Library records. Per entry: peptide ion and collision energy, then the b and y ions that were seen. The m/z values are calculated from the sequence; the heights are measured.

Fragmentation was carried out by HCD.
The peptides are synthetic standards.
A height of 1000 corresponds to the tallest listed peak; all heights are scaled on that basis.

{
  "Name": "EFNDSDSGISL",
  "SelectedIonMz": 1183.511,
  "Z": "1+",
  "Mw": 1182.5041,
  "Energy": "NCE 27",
  "Mz": [277.118,391.161,506.188,593.220,708.247,795.279,852.301,965.385,1052.417],
  "i": [83,148,176,279,394,262,1000,871,271],
  "annotation": ["b2+","b3+","b4+","b5+","b6+","b7+","b8+","b9+","b10+"]
}

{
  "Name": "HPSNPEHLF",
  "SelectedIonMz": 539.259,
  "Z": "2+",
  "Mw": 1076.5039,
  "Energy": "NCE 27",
  "Mz": [166.086,235.119,279.170,331.648,400.178,416.229,436.194,456.720,470.730,642.325,662.289,756.367,799.348,843.400,940.452],
  "i": [83,391,142,42,1000,111,36,417,358,98,260,47,186,182,323],
  "annotation": ["y1+","b2+","y2+","b6++","b7++","y3+","b4+","b8++","y8++","y5+","b6+","y6+","b7+","y7+","y8+"]
}

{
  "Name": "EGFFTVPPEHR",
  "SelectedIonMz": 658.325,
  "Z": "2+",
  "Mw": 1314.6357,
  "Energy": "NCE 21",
  "Mz": [175.119,187.071,312.178,318.167,334.140,418.225,441.220,481.208,491.759,538.273,565.293,582.256,593.804,635.326,681.324,734.394,778.377,835.442,982.510,1004.472,1141.531],
  "i": [17,17,23,14,68,5,3,27,52,28,18,47,16,1000,133,109,6,128,58,6,6],
  "annotation": ["y1+","b2+","y2+","y5++","b3+","y7++","y3+","b4+","y8++","y4+","y9++","b5+","y10++","y5+","b6+","y6+","b7+","y7+","y8+","b9+","b10+"]
}

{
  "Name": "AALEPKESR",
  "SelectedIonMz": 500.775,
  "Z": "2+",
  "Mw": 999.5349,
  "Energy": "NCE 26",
  "Mz": [143.081,175.119,256.166,262.151,308.674,373.196,385.208,429.738,465.256,616.341,739.398,745.384,858.468],
  "i": [108,50,253,192,152,32,112,320,179,1000,38,281,144],
  "annotation": ["b2+","y1+","b3+","y2+","y5++","y6++","b4+","y7++","y8++","y5+","b7+","y6+","y7+"]
}

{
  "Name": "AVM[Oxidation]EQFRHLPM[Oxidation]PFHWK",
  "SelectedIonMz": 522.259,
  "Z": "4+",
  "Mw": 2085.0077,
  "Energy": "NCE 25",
  "Mz": [147.113,171.113,333.192,357.690,458.222,470.251,479.734,508.243,547.282,564.785,590.296,639.308,672.331,686.829,714.372,820.419,958.458,958.460],
  "i": [32,126,17,9,73,17,167,34,12,33,107,1000,87,15,91,16,55,55],
  "annotation": ["y1+","b2+","y2+","y5++","b11+++","y3+","y7++","b8++","y12+++","b9++","y13+++","y14+++","y15+++","b11++","y5+","y12++","y14++","y7+"]
}

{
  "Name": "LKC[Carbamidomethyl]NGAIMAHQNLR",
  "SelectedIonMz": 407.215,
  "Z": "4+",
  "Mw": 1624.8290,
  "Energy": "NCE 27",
  "Mz": [175.119,242.186,287.144,288.203,328.180,334.185,369.704,402.246,435.224,491.766,504.922,527.285,530.305,555.795,573.281,644.318,667.363,692.832,738.401,869.441],
  "i": [134,22,23,33,75,665,409,105,1000,558,414,89,419,66,26,195,294,93,407,79],
  "annotation": ["y1+","b2+","b5++","y2+","y8+++","y5++","y6++","y3+","y7++","y8++","y13+++","y9++","y4+","y10++","b5+","b6+","y5+","y12++","y6+","y7+"]
}

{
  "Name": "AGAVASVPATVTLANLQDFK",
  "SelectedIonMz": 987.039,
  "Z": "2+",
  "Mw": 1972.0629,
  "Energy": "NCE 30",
  "Mz": [129.066,147.113,200.103,294.181,299.171,370.208,409.208,457.241,537.267,556.309,625.343,650.351,709.388,764.394,835.431,948.515,1049.563,1148.631,1249.679,1320.716,1417.769,1516.837,1603.869,1674.906],
  "i": [8,23,76,29,152,100,18,96,28,39,14,35,20,90,104,47,99,36,49,28,1000,50,61,36],
  "annotation": ["b2+","y1+","b3+","y2+","b4+","b5+","y3+","b6+","y4+","b7+","y11++","y5+","y13++","y6+","y7+","y8+","y9+","y10+","y11+","y12+","y13+","y14+","y15+","y16+"]
}

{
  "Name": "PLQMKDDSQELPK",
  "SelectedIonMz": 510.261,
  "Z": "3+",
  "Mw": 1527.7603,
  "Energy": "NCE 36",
  "Mz": [147.113,211.144,244.166,339.203,357.186,357.250,414.700,458.216,470.243,486.292,522.245,530.269,586.766,595.790,614.351,659.819,701.383,713.365,716.361,915.424,931.437,1043.483,1059.532,1172.525,1190.572],
  "i": [217,184,1000,243,19,101,30,27,63,47,22,34,23,32,22,16,76,18,46,18,149,32,80,39,65],
  "annotation": ["y1+","b2+","y2+","b3+","b6++","y3+","b7++","b8++","b4+","y4+","b9++","y9++","b10++","y10++","y5+","y11++","y6+","b6+","y12++","b8+","y8+","b9+","y9+","b10+","y10+"]
}

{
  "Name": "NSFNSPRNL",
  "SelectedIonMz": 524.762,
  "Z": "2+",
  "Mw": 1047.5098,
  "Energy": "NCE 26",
  "Mz": [132.102,202.082,246.145,250.153,293.669,349.151,350.690,402.246,424.225,463.194,467.741,499.299,550.226,586.331,700.374,803.379,847.442,917.422,934.474],
  "i": [18,402,18,5,5,277,8,30,91,53,52,480,60,506,1000,23,720,29,83],
  "annotation": ["y1+","b2+","y2+","y4++","y5++","b3+","y6++","y3+","y7++","b4+","y8++","y4+","b5+","y5+","y6+","b7+","y7+","b8+","y8+"]
}

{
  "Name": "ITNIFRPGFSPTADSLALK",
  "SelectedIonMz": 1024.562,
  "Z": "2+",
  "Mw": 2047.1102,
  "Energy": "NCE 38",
  "Mz": [147.113,215.139,260.197,329.182,331.234,442.266,531.350,745.436,802.907,1046.578,1133.610,1303.689,1517.775,1604.807,1788.928],
  "i": [859,242,463,654,352,213,246,691,178,204,657,477,1000,312,260],
  "annotation": ["y1+","b2+","y2+","b3+","y3+","b4+","y5+","b6+","b15++","b9+","b10+","y13+","b14+","b15+","b17+"]
}